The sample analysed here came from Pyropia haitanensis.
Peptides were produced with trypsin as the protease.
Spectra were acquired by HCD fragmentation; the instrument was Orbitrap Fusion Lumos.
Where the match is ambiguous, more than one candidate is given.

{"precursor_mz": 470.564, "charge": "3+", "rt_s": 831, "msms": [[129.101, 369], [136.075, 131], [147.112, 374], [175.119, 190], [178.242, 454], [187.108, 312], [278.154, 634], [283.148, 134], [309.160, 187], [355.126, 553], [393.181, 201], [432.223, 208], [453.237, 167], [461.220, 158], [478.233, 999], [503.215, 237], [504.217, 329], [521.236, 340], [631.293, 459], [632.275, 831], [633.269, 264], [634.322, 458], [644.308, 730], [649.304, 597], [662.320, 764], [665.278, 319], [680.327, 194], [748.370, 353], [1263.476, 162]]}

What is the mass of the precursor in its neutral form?
1408.670 Da [(m/z − 1.00728) × 3].

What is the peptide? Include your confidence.
KFSDPSVQQDMK
How sure: firm, 99%

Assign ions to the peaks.
147.11	y(1) +K
278.15	y(2) +M
393.18	y(3) +D
521.24	y(4) +Q
649.30	y(5) +Q
748.37	y(6) +V
478.23	b(4)
662.32	b(6) +PS
632.28	b(11)++
129.10	y(1)-H2O
504.22	y(4)-NH3
631.29	y(5)-H2O
644.31	b(6)-H2O
634.32	a(6)
187.11	internal SV

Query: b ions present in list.
b4, b6 and b11.

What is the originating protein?
Uncharacterized protein (I4F81_002479, A0ACC3BQT9, Pyropia yezoensis), residues 83 to 94 (shared; other genes: 2).